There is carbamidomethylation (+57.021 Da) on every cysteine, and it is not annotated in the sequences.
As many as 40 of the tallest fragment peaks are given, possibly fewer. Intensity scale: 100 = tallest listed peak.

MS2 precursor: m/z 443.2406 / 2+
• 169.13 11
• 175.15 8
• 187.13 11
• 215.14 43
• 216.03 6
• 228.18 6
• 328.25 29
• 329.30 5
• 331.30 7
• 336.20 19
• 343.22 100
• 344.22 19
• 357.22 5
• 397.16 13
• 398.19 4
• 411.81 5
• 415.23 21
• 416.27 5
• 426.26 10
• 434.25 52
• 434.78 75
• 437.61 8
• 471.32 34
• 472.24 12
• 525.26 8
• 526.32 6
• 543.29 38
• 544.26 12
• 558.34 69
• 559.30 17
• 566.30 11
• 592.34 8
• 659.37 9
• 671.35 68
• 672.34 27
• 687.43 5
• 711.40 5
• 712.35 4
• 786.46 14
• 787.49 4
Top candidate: VDLSQPAR
Est. probability: 0.99
Also possible: n/a
Elemental formula: C37H64N12O13; Mass error: -5.6 ppm; Intensity explained: 76%; Cleavages seen: 6 of 7; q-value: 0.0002; Precursor neutral mass: 884.467 Da; Residues the ladder does not order: P6-A7
Fragment ions:
* 175.15 = y(1)+
* 187.13 = a(2)+
* 215.14 = b(2)+
* 228.18 = y(2)-H2O+
* 328.25 = b(3)+
* 336.20 = y(6)++
* 343.22 = y(3)+
* 397.16 = b(4)-H2O+
* 398.19 = b(4)-H2O+ isotope
* 415.23 = b(4)+
* 416.27 = b(4)+ isotope
* 434.25 = prec-H2O++
* 471.32 = y(4)+
* 472.24 = y(4)+ isotope
* 525.26 = b(5)-H2O+
* 543.29 = b(5)+
* 544.26 = b(5)+ isotope
* 558.34 = y(5)+
* 559.30 = y(5)+ isotope
* 671.35 = y(6)+
* 672.34 = y(6)+ isotope
* 711.40 = b(7)+
* 786.46 = y(7)+
* 787.49 = y(7)+ isotope

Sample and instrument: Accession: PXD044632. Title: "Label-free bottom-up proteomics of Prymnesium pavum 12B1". The material is from Prymnesium parvum. Conditions of this sample: strain: 12B1; material: lyophilized cell pellet; extract: tryptic peptides (urea/SDS lysate). Proteins were cut into peptides with trypsin. The spectra come from Orbitrap Fusion, and fragmentation was by CID. The fragment scans are low resolution (about ±0.5 m/z).